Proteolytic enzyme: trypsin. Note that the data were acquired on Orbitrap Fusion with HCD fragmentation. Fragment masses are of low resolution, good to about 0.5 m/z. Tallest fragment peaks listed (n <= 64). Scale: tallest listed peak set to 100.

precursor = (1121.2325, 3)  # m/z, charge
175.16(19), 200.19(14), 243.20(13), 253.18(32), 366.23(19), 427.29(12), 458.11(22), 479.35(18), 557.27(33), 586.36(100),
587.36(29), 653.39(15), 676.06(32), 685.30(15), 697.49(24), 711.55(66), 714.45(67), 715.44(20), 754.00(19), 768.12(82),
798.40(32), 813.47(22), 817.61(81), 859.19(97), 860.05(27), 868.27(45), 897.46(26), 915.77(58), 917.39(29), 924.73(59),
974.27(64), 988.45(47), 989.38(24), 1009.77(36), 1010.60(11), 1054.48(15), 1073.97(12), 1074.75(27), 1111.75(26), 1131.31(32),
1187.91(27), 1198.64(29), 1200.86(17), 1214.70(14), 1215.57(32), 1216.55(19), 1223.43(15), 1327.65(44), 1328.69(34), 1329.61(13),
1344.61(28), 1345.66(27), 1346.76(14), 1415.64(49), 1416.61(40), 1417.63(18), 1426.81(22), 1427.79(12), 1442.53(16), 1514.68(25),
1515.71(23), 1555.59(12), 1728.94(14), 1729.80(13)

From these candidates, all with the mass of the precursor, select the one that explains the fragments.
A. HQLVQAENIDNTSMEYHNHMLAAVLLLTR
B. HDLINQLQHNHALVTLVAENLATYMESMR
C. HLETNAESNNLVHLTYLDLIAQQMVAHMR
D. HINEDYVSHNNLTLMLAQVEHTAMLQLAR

Option: B; peptide: HDLINQLQHNHALVTLVAENLATYMESMR.

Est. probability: 0.99
Explained peaks:
y1	175.16
b2	253.18
b3	366.23
b4	479.35
y5	653.39
b11^2	676.06
b12^2	711.55
b13^2	768.12
b14^2	817.61
b15-H2O^2	859.19
b15^2	868.27
y7	917.39
b16^2	924.73
b17^2	974.27
y8	988.45
y8 iso1	989.38
b18^2	1009.77
b19^2	1073.97
b20^2	1131.31
b21^2	1187.91
y21^2	1200.86
y10	1215.57
y10 iso1	1216.55
b22^2	1223.43
y11	1344.61
y11 iso1	1345.66
y12	1415.64
y12 iso1	1416.61
y25^2	1442.53
y13	1514.68
y13 iso1	1515.71
y27^2	1555.59
y15	1728.94
y15 iso1	1729.80